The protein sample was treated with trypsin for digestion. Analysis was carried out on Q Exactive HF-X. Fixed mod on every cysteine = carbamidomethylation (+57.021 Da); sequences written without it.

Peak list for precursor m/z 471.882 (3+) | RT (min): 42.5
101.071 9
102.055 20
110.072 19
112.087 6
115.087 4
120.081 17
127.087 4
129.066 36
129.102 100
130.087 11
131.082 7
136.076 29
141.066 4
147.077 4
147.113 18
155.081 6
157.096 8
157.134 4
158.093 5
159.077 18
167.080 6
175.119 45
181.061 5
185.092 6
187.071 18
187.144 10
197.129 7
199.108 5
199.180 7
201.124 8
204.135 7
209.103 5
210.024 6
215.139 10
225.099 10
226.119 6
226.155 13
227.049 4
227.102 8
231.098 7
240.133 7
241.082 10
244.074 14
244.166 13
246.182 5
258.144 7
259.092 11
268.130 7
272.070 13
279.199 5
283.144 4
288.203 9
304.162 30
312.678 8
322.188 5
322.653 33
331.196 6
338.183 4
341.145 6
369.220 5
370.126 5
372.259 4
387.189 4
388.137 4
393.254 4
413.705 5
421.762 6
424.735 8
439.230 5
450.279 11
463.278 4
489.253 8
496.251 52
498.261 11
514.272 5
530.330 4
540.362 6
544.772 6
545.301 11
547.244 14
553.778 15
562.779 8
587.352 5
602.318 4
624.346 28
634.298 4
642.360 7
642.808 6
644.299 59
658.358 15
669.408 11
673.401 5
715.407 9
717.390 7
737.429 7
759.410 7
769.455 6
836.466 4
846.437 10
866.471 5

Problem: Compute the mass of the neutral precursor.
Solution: The m/z less the proton mass (1.00728), all multiplied by 3, is 1412.624 Da.

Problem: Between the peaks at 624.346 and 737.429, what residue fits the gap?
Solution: Observed 113.083, residue mass 113.084, matched to leucine or isoleucine (L/I).

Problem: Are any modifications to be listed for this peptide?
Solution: No, there is none to report.

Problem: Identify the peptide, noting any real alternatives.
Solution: ECEEEIKGYTR (almost certain)

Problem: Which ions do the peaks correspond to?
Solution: y1 at 175.12, y3 at 439.23, y4 at 496.25, y5 at 624.35, y5^2 at 312.68, y6 at 737.43, y6^2 at 369.22, y7 at 866.47, y8^2 at 498.26, y9^2 at 562.78, y1-NH3 at 158.09, y5-NH3^2 at 304.16, y7-H2O^2 at 424.74, y8-H2O^2 at 489.25, y9-H2O^2 at 553.78, b2-H2O at 272.07, a1 at 102.06, int EEE-H2O at 370.13, int EEE at 388.14, imm R-NH3 at 112.09, imm Y at 136.08